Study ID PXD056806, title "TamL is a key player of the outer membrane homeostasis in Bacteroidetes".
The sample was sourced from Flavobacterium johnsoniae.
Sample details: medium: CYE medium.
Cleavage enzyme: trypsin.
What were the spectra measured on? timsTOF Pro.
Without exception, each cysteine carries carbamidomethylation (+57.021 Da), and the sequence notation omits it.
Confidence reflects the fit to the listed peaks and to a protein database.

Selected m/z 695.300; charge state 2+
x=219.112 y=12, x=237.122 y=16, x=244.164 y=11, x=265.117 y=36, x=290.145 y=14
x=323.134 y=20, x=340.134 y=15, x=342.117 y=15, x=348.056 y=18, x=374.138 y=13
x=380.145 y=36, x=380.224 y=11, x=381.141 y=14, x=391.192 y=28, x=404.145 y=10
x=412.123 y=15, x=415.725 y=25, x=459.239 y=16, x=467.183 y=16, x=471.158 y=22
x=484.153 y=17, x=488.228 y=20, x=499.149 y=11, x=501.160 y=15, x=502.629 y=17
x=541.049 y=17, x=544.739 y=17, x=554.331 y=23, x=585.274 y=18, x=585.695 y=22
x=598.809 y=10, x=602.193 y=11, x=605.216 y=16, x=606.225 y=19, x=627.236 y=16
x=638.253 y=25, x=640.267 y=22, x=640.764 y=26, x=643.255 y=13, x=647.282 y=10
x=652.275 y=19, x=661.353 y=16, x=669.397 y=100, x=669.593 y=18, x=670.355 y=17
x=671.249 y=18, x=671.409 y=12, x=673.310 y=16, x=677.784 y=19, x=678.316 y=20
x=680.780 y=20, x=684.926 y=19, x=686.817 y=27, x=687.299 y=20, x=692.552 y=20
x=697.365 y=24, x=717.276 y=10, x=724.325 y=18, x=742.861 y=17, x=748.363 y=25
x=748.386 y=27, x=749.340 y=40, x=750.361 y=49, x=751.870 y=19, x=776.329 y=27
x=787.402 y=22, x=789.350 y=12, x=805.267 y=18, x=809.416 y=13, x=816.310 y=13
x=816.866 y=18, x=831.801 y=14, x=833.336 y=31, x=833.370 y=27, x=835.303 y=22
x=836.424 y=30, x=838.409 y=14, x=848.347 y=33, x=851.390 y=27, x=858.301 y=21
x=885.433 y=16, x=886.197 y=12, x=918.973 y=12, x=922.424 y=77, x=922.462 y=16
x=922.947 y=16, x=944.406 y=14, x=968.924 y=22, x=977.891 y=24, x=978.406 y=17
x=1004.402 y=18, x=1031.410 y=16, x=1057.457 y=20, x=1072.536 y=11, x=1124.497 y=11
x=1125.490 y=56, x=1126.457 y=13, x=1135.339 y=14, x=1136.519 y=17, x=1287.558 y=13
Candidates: unknown
Precursor neutral mass: 1388.585 Da